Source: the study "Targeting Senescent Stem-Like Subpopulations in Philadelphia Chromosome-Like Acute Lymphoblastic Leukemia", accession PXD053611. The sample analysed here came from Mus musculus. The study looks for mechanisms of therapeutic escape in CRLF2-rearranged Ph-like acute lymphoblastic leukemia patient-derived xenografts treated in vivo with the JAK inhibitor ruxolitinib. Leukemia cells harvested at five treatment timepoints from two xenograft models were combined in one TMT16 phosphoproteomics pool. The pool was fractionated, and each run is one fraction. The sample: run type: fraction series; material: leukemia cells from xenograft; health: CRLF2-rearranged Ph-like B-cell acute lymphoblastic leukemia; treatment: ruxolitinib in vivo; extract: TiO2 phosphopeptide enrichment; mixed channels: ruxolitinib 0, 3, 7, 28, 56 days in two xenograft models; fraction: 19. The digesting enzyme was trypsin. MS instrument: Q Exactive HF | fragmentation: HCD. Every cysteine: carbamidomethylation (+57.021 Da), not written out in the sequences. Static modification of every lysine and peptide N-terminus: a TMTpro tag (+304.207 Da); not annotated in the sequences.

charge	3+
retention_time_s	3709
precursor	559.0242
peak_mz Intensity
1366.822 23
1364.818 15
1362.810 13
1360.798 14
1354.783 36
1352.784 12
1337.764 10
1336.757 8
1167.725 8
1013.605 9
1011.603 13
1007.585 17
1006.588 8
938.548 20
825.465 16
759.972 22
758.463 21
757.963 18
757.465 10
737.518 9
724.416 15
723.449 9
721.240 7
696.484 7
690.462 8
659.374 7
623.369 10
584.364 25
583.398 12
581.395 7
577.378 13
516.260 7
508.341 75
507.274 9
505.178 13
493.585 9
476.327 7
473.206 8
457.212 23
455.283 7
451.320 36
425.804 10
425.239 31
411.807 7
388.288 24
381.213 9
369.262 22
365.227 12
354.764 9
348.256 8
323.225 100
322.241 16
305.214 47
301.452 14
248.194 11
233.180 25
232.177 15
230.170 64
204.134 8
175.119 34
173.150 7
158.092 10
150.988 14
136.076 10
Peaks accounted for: y2 at 508.341, whole tag at 305.214, y1 at 451.320, b5 2+ at 584.364, b1 2+ at 369.262, y6 at 938.548, y5 at 825.465, y4 at 724.416, y3 at 623.369, b2 2+ at 425.804, b1 at 737.518, b5 at 1167.725, b3 2+ at 476.327
Hits:
1. KLTTDGK (prob. 99%)
Calculated monoisotopic mass: 1674.0498 Da | Error: +0.6 ppm | Bonds covered: 6 of 6 | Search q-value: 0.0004 | From protein: La-related protein 7 (Larp7, Q05CL8) | Protein positions: 76-82 | Order not shown by the fragments: none